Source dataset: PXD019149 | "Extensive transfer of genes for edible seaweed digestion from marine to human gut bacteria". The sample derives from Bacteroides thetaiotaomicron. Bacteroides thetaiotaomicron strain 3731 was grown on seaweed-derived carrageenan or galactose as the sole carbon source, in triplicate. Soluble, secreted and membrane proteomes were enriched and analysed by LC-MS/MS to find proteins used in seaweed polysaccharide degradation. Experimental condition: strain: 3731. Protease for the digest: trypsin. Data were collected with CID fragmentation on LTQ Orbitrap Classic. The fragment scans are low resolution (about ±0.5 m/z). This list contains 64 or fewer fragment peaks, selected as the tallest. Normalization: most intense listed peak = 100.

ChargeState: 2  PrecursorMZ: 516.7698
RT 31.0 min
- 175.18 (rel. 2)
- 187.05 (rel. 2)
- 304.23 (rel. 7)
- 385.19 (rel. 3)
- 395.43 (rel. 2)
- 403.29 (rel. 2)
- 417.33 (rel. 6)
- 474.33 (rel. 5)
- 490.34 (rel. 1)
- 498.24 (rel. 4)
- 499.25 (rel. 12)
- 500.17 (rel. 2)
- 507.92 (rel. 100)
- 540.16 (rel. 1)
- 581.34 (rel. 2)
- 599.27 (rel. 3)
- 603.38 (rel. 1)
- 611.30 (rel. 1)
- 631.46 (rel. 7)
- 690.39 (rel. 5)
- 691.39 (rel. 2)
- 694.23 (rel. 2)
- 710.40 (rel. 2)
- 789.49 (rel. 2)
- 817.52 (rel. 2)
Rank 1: QSGELTLER
Chance of being right: 99%
Modified residues: none
Molecular formula: C42H73N13O17
Theoretical neutral mass: 1031.5247 Da
Error: +0.3 ppm
Matched intensity: 75%
Bond coverage: 5 of 8
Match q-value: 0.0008
Measured neutral mass: 1031.525 Da
Residues the ladder does not order: Q1-S2, G3-E4, L5-T6
Peak annotations: y1 = 175.18, y2 = 304.23, y3 = 417.33, y5 = 631.46, y7 = 817.52, b4-NH3 = 385.19, b5-NH3 = 498.24, b6-NH3 = 599.27, precursor-H2O²⁺ = 507.92